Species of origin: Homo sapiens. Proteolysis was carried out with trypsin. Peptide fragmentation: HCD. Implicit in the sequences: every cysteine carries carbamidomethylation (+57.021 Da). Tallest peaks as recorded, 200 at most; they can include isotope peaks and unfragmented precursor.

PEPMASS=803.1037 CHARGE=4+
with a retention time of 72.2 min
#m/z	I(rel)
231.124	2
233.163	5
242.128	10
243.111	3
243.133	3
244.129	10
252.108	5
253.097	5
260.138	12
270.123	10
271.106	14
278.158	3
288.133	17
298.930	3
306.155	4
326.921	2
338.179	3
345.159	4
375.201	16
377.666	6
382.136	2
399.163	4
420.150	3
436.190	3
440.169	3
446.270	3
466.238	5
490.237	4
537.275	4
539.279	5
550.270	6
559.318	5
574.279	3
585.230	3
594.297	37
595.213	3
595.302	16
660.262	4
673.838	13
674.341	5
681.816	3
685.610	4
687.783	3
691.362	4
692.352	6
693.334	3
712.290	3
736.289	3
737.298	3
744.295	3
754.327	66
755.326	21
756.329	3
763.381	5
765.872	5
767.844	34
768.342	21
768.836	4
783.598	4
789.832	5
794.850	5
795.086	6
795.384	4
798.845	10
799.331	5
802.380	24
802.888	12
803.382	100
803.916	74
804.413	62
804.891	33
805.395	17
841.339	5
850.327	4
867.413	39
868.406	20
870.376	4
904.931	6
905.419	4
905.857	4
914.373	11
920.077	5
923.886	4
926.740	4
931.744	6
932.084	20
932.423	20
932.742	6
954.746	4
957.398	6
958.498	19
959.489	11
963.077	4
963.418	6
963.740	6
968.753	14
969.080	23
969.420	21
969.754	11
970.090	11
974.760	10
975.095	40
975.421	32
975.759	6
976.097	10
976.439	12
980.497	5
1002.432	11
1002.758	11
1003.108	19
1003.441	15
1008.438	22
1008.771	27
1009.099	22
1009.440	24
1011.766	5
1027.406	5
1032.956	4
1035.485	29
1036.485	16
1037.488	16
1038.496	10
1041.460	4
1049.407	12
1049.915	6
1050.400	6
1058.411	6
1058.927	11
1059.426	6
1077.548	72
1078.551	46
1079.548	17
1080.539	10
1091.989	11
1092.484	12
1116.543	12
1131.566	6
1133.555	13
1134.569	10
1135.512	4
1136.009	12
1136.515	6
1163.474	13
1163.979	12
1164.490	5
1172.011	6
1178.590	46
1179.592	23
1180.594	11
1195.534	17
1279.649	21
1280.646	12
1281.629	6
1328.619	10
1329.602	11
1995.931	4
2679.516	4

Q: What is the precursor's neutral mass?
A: A neutral mass of 3208.386 Da follows from (m/z − 1.00728) × 4.

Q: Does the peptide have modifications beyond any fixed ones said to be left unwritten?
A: No.

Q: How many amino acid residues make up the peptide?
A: 28 residues long.

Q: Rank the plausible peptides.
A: WTEGQSNHSTGYESDNHTTPILCGAQYR
Confidence: near certain

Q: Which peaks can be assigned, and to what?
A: NH internal at 252.108, a2 at 260.138, b2-H2O at 270.123, b2 at 288.133, y2 at 338.179, y6++ at 377.666, b3-H2O at 399.163, y3 at 466.238, y4 at 537.275, y9++ at 539.279, b5-NH3 at 585.230, y5 at 594.297, y5 isotope at 595.302, y6-NH3 at 737.298, y6 at 754.327, y6 isotope at 755.326, y6 2nd isotope at 756.329, y13++ at 765.872, p-NH3++++ at 798.845, y7 at 867.413, y25+++ at 931.744, y26+++ at 974.760, y8 at 980.497, y27+++ at 1008.438, y27+++ isotope at 1008.771, y27+++ 2nd isotope at 1009.099, y27+++ 3rd isotope at 1009.440, b9 at 1027.406, y18-NH3++ at 1032.956, y18++ at 1041.460, b19-NH3++ at 1058.411, y9 at 1077.548, y9 isotope at 1078.551, y9 2nd isotope at 1079.548, y19++ at 1091.989, y19++ isotope at 1092.484, y20++ at 1135.512, y20++ isotope at 1136.009, y20++ 2nd isotope at 1136.515, b21-NH3++ at 1163.474, b21-NH3++ isotope at 1163.979, b21-NH3++ 2nd isotope at 1164.490, b21++ at 1172.011, y10 at 1178.590, y10 isotope at 1179.592, y10 2nd isotope at 1180.594, y21-NH3++ at 1195.534, y11 at 1279.649, y11 isotope at 1280.646

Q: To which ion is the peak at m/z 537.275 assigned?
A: The ion y4 accounts for m/z 537.275: the last 4 residues (AQYR), charge 1+.

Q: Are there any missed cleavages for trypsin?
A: Count: 0.